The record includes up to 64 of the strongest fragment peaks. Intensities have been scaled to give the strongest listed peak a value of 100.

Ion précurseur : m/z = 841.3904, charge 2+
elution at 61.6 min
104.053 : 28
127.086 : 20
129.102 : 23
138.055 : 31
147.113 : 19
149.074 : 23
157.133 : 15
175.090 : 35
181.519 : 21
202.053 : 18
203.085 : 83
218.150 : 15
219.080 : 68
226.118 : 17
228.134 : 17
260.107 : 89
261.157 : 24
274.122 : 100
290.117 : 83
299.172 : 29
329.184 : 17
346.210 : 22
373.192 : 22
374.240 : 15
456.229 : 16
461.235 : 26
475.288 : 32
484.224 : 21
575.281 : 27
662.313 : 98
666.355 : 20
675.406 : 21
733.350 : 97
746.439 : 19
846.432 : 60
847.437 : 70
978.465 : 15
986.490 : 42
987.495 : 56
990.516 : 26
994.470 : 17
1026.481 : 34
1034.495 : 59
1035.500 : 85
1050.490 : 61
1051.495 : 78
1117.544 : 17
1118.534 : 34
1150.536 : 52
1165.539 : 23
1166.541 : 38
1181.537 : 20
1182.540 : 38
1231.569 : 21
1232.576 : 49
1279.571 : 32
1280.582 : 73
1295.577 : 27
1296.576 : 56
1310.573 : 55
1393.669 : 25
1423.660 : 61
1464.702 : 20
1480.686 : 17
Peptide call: AMALNM[Oxidation]GMLASNDQAK
How sure: 0.50
Not ruled out: AMALNMGM[Oxidation]LASNDQAK (0.30); AM[Oxidation]ALNMGMLASNDQAK (0.15)
The peaks do not settle the modification site.
Organism: Toxoplasma gondii | Precursor neutral mass: 1680.766 Da
Annotation under the best match: [(104.05, "imm M"), (129.10, "y1-H2O"), (147.11, "y1"), (175.09, "a2"), (203.09, "b2"), (218.15, "y2"), (274.12, "b3"), (299.17, "ALN internal"), (329.18, "y3-NH3"), (346.21, "y3"), (461.24, "y4"), (484.22, "b5-NH3"), (575.28, "y5"), (662.31, "y6"), (733.35, "y7"), (846.43, "y8"), (1034.50, "y10"), (1181.54, "y11"), (1231.57, "y12-CH4SO"), (1295.58, "y12")]
Probably mixed in: MQLC[Carbamidomethyl]C[Carbamidomethyl]DEASITLNK (2+, m/z 841.88): b2 260.11, y2 261.16, b3 373.19, y3 374.24, y4 475.29, y6 675.41, y7 746.44, y9 990.52, y10 1150.54, y11 1310.57, y12 1423.66

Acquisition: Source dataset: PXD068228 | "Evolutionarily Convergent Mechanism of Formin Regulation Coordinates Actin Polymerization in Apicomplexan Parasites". This sample is of Toxoplasma gondii ME49 origin. Sample details: strain: ME49; extract: in-gel tryptic digest. Digest: trypsin. The spectra were recorded on Orbitrap Eclipse.